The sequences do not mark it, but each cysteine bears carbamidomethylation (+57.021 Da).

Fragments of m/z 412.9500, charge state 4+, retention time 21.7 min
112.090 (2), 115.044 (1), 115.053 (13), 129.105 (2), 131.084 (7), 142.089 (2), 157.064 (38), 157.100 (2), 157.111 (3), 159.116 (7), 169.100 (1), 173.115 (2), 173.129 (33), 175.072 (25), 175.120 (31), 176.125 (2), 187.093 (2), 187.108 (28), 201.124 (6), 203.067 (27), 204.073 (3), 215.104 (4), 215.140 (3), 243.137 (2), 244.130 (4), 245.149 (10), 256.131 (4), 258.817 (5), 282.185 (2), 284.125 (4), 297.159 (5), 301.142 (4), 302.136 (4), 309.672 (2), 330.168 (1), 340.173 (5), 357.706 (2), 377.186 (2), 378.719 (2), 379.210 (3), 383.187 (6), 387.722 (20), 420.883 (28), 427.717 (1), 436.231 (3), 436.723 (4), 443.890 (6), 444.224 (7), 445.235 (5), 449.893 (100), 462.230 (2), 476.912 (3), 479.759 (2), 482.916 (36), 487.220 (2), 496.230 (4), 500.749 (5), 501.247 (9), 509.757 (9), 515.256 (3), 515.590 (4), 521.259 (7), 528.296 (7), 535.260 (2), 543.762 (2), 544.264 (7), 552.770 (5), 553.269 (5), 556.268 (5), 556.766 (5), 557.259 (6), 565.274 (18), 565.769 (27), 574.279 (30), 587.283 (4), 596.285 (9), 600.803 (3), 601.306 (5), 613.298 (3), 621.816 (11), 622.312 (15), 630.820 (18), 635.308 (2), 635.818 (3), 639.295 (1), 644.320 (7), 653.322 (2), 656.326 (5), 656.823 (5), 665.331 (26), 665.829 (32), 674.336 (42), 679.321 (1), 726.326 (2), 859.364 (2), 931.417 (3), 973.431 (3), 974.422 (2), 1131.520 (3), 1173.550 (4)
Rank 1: SDVSLEEDRESARR
Assignment confidence: 0.90
Mods: none
Elemental formula: C64H109N23O28
Monoisotopic mass: 1647.7812 Da
Precursor mass error: -6.3 ppm
Share of listed intensity explained: 73%
Backbone bonds with an ion: 11 of 13
Observed mass: 1647.771 Da
Residues the ladder does not order: S11-R13
Marked peaks:
- y1, 175.120
- y4++, 245.149
- y5++, 309.672
- y6++, 387.722
- y6+++, 258.817
- y7++, 445.235
- y7+++, 297.159
- y8++, 509.757
- y8+++, 340.173
- y9++, 574.279
- y9+++, 383.187
- y10++, 630.820
- y10+++, 420.883
- y11++, 674.336
- y11+++, 449.893
- y12+++, 482.916
- y13+++, 521.259
- b2, 203.067
- b3, 302.136
- y5-NH3, 601.306
- y6-H2O++, 378.719
- y6-NH3++, 379.210
- y7-H2O++, 436.231
- y7-NH3++, 436.723
- y8-H2O++, 500.749
- y8-NH3++, 501.247
- y9-H2O++, 565.274
- y9-NH3++, 565.769
- y10-H2O++, 621.816
- y10-NH3++, 622.312
- y11-H2O++, 665.331
- y11-NH3++, 665.829
- b3-H2O, 284.125
- a2, 175.072
- internal SL-CO, 173.129
- internal VS, 187.108
- internal SL, 201.124
- internal DV, 215.104
- internal SLE, 330.168
- internal RESA, 444.224
- b2 isotope, 204.073

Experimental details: In terms of species, the sample is from Homo sapiens. Fragmentation was carried out by HCD.